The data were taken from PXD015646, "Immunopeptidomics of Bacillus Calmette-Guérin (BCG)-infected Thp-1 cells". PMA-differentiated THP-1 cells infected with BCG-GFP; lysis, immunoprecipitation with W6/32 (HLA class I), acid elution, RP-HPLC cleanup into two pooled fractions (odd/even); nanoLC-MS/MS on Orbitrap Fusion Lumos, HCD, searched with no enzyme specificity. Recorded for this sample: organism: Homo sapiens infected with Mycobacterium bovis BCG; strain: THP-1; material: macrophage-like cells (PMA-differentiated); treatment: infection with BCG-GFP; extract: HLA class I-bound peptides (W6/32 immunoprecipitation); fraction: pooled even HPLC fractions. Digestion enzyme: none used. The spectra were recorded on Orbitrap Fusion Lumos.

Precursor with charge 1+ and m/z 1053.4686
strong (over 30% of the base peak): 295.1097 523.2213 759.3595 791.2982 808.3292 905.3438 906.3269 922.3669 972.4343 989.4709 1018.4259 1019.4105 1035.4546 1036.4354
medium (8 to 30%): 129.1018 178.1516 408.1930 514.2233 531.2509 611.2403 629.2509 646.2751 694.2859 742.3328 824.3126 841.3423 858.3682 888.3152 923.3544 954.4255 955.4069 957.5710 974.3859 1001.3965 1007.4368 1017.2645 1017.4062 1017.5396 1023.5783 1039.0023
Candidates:
- FM[+15.9949]LDGNNNL (prob. 0.99)
Mods: oxidation on M2 | Molecular formula: C44H68N12O16S | Monoisotopic mass: 1052.4597 Da | Precursor error: +1.5 ppm | Explained intensity: 58% | Bond coverage: 6 of 8 | Order not fixed by the main ion series: F1-M2, G5-N6
Ion assignments: b2+ 295.1097, b3+ 408.1930, y5-NH3+ 514.2233, b4+ 523.2213, y5+ 531.2509, y6-NH3+ 629.2509, y6+ 646.2751, b6+ 694.2859, y7-NH3+ 742.3328, y7+ 759.3595, b7-NH3+ 791.2982, b7+ 808.3292, b8-CH4SO+ 858.3682, b8-NH3+ 905.3438, b8+ 922.3669, p-CH4SO+ 989.4709, p-H2O+ 1035.4546, p-NH3+ 1036.4354